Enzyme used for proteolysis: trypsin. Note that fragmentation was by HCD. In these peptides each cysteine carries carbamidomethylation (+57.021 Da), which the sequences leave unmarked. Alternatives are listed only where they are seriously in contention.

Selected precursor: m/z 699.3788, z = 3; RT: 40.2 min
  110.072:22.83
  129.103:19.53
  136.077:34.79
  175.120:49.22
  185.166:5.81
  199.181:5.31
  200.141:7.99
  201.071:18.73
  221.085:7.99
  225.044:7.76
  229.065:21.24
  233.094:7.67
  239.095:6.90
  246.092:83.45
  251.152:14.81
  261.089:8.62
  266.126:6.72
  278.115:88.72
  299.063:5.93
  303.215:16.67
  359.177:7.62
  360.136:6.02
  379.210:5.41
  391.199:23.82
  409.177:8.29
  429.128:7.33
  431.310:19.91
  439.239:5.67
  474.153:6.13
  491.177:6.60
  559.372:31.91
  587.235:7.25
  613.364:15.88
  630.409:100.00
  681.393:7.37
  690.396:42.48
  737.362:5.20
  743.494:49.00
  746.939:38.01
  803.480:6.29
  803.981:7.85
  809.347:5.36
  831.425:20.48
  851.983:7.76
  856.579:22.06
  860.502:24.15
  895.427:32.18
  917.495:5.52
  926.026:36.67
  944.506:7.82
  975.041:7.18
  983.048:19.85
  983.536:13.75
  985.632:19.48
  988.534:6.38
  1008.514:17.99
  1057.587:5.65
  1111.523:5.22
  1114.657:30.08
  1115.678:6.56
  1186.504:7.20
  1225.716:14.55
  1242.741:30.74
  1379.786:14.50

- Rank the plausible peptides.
  MNMNILHQEELIAQKKR
Conf.: confident
Alternative assignments: none found

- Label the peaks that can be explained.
  175.120 -> y(1) +R | 303.215 -> y(2) +K | 431.310 -> y(3) +K | 559.372 -> y(4) +Q | 630.409 -> y(5) +A | 743.494 -> y(6) +I | 856.579 -> y(7) +L | 1114.657 -> y(9) +EE | 1379.786 -> y(11) +HQ | 690.396 -> y(11)²⁺ | 746.939 -> y(12)²⁺ +L | 803.480 -> y(13)²⁺ +I | 860.502 -> y(14)²⁺ +N | 926.026 -> y(15)²⁺ +M | 983.048 -> y(16)²⁺ +N | 246.092 -> b(2) +MN | 491.177 -> b(4) +MN | 681.393 -> y(11)-H2O²⁺ | 851.983 -> y(14)-NH3²⁺ | 229.065 -> b(2)-NH3 | 474.153 -> b(4)-NH3 | 587.235 -> b(5)-NH3 | 251.152 -> int(LH) | 266.126 -> int(HQ) | 359.177 -> int(MNI) | 360.136 -> int(NMN) | 379.210 -> int(LHQ) | 110.072 -> imm H | 803.981 -> y(13)²⁺ M+1

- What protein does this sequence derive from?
  SURP and G-patch domain-containing protein 1 (SUGP1, Q8IWZ8), residues 28 to 44.

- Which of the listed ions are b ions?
  b2 and b4.

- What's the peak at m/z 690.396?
  The ion at m/z 690.396 is y(11)²⁺, corresponding to the last 11 residues (HQEELIAQKKR), charge 2+.

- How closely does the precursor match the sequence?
  m/z (calc) = 699.3750; error = +5.5 ppm.